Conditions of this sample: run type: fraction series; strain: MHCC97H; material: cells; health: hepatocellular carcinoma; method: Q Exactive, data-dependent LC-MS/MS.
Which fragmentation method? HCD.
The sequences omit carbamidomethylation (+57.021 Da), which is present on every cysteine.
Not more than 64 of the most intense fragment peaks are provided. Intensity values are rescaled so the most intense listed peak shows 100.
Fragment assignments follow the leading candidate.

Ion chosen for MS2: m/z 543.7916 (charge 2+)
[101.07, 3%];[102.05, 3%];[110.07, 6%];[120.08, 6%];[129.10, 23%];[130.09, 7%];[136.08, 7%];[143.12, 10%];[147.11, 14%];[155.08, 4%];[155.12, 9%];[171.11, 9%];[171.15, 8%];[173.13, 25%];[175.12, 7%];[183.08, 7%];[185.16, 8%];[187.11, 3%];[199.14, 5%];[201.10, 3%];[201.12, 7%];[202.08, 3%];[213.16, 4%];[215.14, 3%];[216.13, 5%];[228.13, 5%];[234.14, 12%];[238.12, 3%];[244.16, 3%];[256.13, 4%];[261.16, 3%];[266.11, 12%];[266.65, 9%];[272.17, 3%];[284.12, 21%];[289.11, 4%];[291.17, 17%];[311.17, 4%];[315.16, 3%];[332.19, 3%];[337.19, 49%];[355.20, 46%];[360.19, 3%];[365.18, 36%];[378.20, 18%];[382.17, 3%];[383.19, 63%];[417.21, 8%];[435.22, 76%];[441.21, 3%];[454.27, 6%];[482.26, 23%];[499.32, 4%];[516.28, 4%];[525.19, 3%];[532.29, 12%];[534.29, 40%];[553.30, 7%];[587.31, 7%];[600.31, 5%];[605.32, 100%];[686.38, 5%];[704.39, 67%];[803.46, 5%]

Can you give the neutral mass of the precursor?
1085.569 Da, found by subtracting 1.00728 from the m/z and multiplying the difference by 2.

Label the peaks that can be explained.
147.11 y1, 234.14 y2, 291.17 y3, 378.20 y4, 435.22 y5, 534.29 y6, 605.32 y7, 704.39 y8, 803.46 y9, 183.08 b2, 284.12 b3, 383.19 b4, 482.26 b5, 553.30 b6, 129.10 y1-H2O, 130.09 y1-NH3, 216.13 y2-H2O, 360.19 y4-H2O, 417.21 y5-H2O, 516.28 y6-H2O, 587.31 y7-H2O, 686.38 y8-H2O, 266.11 b3-H2O, 365.18 b4-H2O, 155.08 a2, 256.13 a3, 355.20 a4, 454.27 a5, 143.12 int(VA-CO), 171.11 int(VA), 171.15 int(VV-CO), 173.13 int(TV-CO), 199.14 int(VV), 201.12 int(TV), 202.08 int(GSG), 228.13 int(AVG), 289.11 int(GSGS), 315.16 int(AVGS), 101.07 imm Q

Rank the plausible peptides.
{"[Gln->pyro-Glu]-QATVVAVGSGSK": "firm"}